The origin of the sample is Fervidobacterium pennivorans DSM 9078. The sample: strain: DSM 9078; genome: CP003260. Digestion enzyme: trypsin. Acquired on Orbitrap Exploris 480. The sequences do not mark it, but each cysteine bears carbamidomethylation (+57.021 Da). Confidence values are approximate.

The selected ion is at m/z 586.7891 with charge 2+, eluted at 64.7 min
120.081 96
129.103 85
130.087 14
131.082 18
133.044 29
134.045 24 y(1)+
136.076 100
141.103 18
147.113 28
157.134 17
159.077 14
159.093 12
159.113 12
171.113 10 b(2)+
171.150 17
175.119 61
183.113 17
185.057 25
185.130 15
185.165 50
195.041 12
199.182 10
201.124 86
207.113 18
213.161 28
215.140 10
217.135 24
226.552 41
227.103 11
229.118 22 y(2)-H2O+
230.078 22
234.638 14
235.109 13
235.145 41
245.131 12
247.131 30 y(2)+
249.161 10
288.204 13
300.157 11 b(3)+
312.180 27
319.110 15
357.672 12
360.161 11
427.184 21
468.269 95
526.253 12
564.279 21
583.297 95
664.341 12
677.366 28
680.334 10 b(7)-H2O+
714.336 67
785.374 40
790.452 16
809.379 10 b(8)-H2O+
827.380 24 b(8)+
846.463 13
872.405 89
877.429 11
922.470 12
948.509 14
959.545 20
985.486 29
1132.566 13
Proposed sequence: LGETPEAEVLD
Match probability: 70%